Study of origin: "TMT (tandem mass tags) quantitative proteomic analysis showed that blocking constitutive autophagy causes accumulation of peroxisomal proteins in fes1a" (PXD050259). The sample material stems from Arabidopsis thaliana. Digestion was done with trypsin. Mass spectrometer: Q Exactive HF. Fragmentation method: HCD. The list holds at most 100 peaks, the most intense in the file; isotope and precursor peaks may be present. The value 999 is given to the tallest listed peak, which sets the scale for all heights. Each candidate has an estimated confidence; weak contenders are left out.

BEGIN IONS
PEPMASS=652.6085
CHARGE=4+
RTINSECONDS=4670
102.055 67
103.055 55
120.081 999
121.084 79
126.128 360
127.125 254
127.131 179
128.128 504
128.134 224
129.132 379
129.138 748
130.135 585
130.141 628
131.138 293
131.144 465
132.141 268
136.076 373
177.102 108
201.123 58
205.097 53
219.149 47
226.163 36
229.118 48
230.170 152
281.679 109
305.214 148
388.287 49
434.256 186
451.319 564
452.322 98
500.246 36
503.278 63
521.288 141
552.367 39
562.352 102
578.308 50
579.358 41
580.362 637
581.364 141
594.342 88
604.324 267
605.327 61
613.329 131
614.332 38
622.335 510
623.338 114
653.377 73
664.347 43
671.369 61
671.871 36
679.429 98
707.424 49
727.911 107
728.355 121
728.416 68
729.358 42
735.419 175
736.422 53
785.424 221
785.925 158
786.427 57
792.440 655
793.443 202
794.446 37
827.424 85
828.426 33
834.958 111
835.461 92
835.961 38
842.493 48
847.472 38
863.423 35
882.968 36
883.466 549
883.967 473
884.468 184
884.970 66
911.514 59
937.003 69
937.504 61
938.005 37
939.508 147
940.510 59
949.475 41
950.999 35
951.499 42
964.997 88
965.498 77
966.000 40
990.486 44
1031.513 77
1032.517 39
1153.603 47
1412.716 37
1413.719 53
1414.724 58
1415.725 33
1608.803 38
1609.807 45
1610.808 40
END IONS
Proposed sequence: (tmtpro)-ESTLGFVDLLRDDYVEK(tmtpro) - 99%
Mods: a TMTpro tag on the N-terminus and a TMTpro tag on K17; Formula: C105[13C]14H189N23[15N]4O37; Error: -1.5 ppm; Intensity explained: 89%; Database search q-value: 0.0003; Organism: Arabidopsis thaliana; Precursor neutral mass: 2606.405 Da; Order not shown by the fragments: L10-D13
Labelled peaks: 102.055 imm. E, 120.081 imm. F, 121.084 imm. F isotope, 126.128 reporter ion, 127.125 reporter ion, 127.131 reporter ion, 128.128 reporter ion, 128.134 reporter ion, 129.132 reporter ion, 129.138 reporter ion, 130.135 reporter ion, 130.141 reporter ion, 131.138 reporter ion, 131.144 reporter ion, 132.141 reporter ion, 136.076 imm. Y, 177.102 internal-GF-CO, 201.123 internal-DL-CO, 205.097 internal-GF, 226.163 y1 2+, 229.118 internal-DL, 281.679 y2-H2O 2+, 305.214 cleaved tag, 434.256 b1, 451.319 y1, 452.322 y1 isotope, 500.246 internal-LRDD, 503.278 b2-H2O, 521.288 b2, 562.352 y2-H2O, 580.362 y2, 581.364 y2 isotope, 594.342 a3, 604.324 b3-H2O, 605.327 b3-H2O isotope, 622.335 b3, 623.338 b3 isotope, 671.369 y8 2+, 671.871 y8 2+ isotope, 679.429 y3, 707.424 a4, 727.911 y9 2+, 728.416 y9 2+ isotope, 735.419 b4, 736.422 b4 isotope, 785.424 y10 2+, 785.925 y10 2+ isotope, 786.427 y10 2+ 2nd isotope, 792.440 b5, 793.443 b5 isotope, 794.446 b5 2nd isotope, 834.958 y11 2+, 835.461 y11 2+ isotope, 835.961 y11 2+ 2nd isotope, 842.493 y4, 883.466 b13 2+, 883.967 b13 2+ isotope, 884.468 b13 2+ 2nd isotope, 884.970 b13 2+ 3rd isotope, 911.514 a6, 937.003 y13 2+, 937.504 y13 2+ isotope, 938.005 y13 2+ 2nd isotope, 939.508 b6, 940.510 b6 isotope, 964.997 b14 2+, 965.498 b14 2+ isotope, 966.000 b14 2+ 2nd isotope, 1153.603 b8